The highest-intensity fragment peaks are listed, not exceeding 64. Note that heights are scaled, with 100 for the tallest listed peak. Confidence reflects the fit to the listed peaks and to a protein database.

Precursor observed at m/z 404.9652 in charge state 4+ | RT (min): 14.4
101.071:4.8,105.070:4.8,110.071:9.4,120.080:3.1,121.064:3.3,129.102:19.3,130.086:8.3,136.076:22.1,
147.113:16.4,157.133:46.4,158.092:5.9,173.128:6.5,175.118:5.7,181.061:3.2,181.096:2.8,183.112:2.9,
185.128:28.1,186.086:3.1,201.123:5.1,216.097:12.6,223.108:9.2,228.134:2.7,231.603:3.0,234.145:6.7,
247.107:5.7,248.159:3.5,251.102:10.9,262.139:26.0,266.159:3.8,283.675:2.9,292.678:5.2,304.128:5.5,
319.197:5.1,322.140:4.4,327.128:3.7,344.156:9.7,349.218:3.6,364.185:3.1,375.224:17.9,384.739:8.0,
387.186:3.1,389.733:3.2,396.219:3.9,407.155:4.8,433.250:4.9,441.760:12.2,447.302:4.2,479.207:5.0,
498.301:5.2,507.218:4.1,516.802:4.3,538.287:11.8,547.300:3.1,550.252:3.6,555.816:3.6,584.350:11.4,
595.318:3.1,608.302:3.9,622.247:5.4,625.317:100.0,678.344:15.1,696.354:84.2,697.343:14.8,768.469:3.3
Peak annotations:
m/z 101.07: imm(Q)
m/z 110.07: imm(H)
m/z 129.10: y_1-H2O
m/z 130.09: y_1-NH3
m/z 136.08: imm(Y)
m/z 147.11: y_1
m/z 216.10: b_2
m/z 248.16: y_2
m/z 283.68: y_5-H2O 2+
m/z 292.68: y_5 2+
m/z 319.20: y_3
m/z 327.13: b_3-NH3
m/z 344.16: b_3
m/z 349.22: y_6 2+
m/z 384.74: y_7 2+
m/z 407.16: QYD internal
m/z 433.25: y_8-NH3 2+
m/z 441.76: y_8 2+
m/z 498.30: y_9 2+
m/z 507.22: b_4
m/z 547.30: y_10-NH3 2+
m/z 555.82: y_10 2+
m/z 584.35: y_5
m/z 622.25: b_5
m/z 768.47: y_7
Peptide call: SQQYDLNALHKATK (confidence 99%)
Elemental formula: C70H113N21O23; Mass error: -0.1 ppm; Protein: Semenogelin-2 (SEMG2, Q02383)

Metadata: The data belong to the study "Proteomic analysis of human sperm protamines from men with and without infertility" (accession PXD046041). Sample organism: Homo sapiens. Conditions of this sample: material: sperm; extract: acid-extracted protamines, gel bands of protamine 1 and 2. Peptides were produced with trypsin as the protease. Source instrument: Orbitrap Fusion Lumos.